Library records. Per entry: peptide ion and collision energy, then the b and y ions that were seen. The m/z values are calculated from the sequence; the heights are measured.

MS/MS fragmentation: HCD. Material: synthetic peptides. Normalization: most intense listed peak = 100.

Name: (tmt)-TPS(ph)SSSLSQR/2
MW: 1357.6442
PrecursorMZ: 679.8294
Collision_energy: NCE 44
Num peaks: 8
175.1190 100 y1
303.1775 17 y2
331.2179 93 b1
390.2096 13 y3
503.2936 11 y4
590.3256 10 y5
677.3577 8 y6
764.3897 15 y7

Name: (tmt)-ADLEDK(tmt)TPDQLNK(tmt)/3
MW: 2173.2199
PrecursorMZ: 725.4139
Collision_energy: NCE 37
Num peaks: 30
301.2073 21 b1
302.2050 1 y3^2
376.2757 32 y1
416.2343 81 b2
472.2741 3 y6^2
490.3187 41 y2
529.3184 14 b3
565.8265 26 b6^2
603.4027 22 y3
616.3503 32 b7^2
658.3609 25 b4
664.8768 1 b8^2
701.4269 64 y8^2
722.3902 100 b9^2
731.4613 64 y4
758.9404 10 y9^2
773.3879 81 b5
786.4195 32 b10^2
823.4617 7 y10^2
842.9615 9 b11^2
846.4882 10 y5
880.0037 21 y11^2
899.9830 13 b12^2
937.5172 8 y12^2
943.5410 66 y6
1044.5887 14 y7
1130.6458 5 b6
1231.6935 5 b7
1443.7732 6 b9
1571.8317 1 b10

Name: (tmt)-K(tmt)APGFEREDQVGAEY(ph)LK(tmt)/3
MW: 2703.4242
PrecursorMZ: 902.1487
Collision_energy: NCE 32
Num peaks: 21
376.2757 23 y1
489.3598 4 y2
587.4281 15 b1
622.8794 6 b7^2
658.4652 9 b2
687.4007 5 b8^2
732.3895 9 y3
744.9142 100 b9^2
808.9435 22 b10^2
858.4777 18 b11^2
861.4321 4 y4
886.9884 7 b12^2
922.5070 9 b13^2
932.4692 8 y5
987.0283 11 b14^2
989.4906 18 y6
1023.9904 12 y15^2
1059.5089 9 y16^2
1108.5431 7 b15^2
1165.0851 5 b16^2
1216.6177 8 y8

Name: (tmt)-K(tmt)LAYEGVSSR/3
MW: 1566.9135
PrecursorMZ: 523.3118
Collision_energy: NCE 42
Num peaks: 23
175.1190 61 y1
262.1510 10 y2
294.2177 47 b1^2
349.1830 11 y3
350.7597 44 b2^2
386.2783 67 b3^2
448.2514 4 y4
467.8099 38 b4^2
505.2729 63 y5
532.3312 52 b5^2
560.8420 100 b6^2
587.4281 11 b1
610.3762 12 b7^2
634.3155 21 y6
653.8922 6 b8^2
700.5121 2 b2
771.5493 6 b3
797.3788 25 y7
868.4159 21 y8
934.6126 1 b4
981.5000 23 y9
1063.6552 3 b5
1120.6766 5 b6

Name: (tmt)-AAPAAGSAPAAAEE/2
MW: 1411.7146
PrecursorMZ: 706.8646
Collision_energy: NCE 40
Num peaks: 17
148.0604 14 y1
277.1030 9 y2
301.2073 34 b1
348.1401 3 y3
372.2444 92 b2
419.1772 3 y4
469.2972 6 b3
540.3343 59 b4
587.2672 12 y6
611.3714 36 b5
668.3929 37 b6
755.4249 76 b7
826.4620 100 b8
923.5148 2 b9
994.5519 8 b10
1065.5890 5 b11
1136.6261 1 b12

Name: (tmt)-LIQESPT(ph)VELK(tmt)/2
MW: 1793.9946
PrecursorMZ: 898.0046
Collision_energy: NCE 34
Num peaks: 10
343.2543 38 b1
376.2757 31 y1
456.3383 27 b2
489.3598 20 y2
584.3969 17 b3
618.4024 15 y3
713.4395 19 b4
717.4708 11 y4
800.4716 26 b5
898.4848 100 y5

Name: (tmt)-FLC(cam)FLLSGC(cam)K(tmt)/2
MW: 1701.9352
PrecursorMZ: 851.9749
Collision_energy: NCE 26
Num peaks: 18
376.2757 24 y1
377.2386 65 b1
490.3227 63 b2
536.3064 17 y2
593.3278 54 y3
650.3533 39 b3
680.3599 100 y4
793.4440 75 y5
797.4218 39 b4
906.5280 41 y6
910.5058 73 b5
1023.5899 71 b6
1053.5964 42 y7
1110.6219 37 b7
1167.6433 6 b8
1213.6271 64 y8
1326.7112 51 y9
1327.6741 38 b9

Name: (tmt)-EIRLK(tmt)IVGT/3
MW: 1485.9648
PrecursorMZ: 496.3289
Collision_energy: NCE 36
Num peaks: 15
120.0655 12 y1
177.0870 10 y2
314.7026 15 b3^2
359.2128 46 b1
472.2969 19 b2
508.3449 5 y7^2
549.8736 3 b5^2
564.8870 100 y8^2
606.4156 19 b6^2
628.3979 5 b3
655.9498 3 b7^2
684.4606 5 b8^2
741.4821 8 b4
746.4974 7 y5
859.5814 8 y6

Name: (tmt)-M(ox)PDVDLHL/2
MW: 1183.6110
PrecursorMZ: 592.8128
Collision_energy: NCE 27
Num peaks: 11
269.1608 79 y2
377.2056 14 b1
382.2449 59 y3
497.2718 3 y4
527.2654 100 b7^2
589.2853 16 b3
596.3402 12 y5
688.3537 3 b4
803.3807 60 b5
808.4199 5 y7
916.4647 66 b6

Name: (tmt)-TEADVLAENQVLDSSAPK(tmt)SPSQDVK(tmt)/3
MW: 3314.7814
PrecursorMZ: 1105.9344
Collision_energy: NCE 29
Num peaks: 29
331.2179 11 b1
376.2757 44 y1
460.2605 22 b2
475.3441 89 y2
531.2976 11 b3
590.3711 11 y3
646.3245 89 b4
722.4322 100 y9^2
745.3929 67 b5
757.9507 22 y10^2
801.4668 11 y11^2
844.9828 89 y12^2
858.4770 78 b6
902.5145 67 y6
929.5141 56 b7
959.0383 11 y14^2
989.5465 33 y7
1058.5568 44 b8
1129.6233 11 y17^2
1164.1284 11 b18^2
1172.5996 22 b9
1207.6444 11 b19^2
1300.6582 22 b10
1399.7267 22 b11
1421.2295 11 b23^2
1443.8572 67 y9
1514.8943 11 y10
1627.8376 33 b13
1688.9584 11 y12

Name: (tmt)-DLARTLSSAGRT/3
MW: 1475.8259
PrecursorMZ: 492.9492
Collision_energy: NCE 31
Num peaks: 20
120.0655 16 y1
289.6483 3 y6^2
333.1881 5 y3
343.2133 62 b4^2
345.1971 54 b1
346.1903 5 y7^2
393.7372 12 b5^2
404.2252 16 y4
450.2792 10 b6^2
458.2812 24 b2
491.2572 46 y5
510.2833 7 y10^2
529.3184 23 b3
537.3113 25 b8^2
566.8253 100 y11^2
572.8298 37 b9^2
578.2892 88 y6
601.3406 54 b10^2
691.3734 31 y7
792.4210 32 y8

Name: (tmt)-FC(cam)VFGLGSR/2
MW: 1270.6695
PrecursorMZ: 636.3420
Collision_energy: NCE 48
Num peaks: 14
175.1190 78 y1
262.1510 10 y2
319.1725 17 y3
377.2386 57 b1
432.2565 9 y4
489.2780 16 y5
537.2693 100 b2
636.3377 73 b3
735.4148 7 y7
783.4061 21 b4
840.4276 32 b5
895.4454 9 y8
953.5116 1 b6
1010.5331 1 b7

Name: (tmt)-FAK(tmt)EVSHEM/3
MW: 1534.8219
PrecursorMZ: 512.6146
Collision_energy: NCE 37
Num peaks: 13
150.0583 5 y1
377.2386 2 b1
403.2704 6 b3^2
416.1598 2 y3
448.2757 3 b2
467.7917 39 b4^2
503.1919 1 y4
517.3259 42 b5^2
560.8420 100 b6^2
629.3714 10 b7^2
934.5762 2 b4
1033.6447 1 b5
1120.6766 3 b6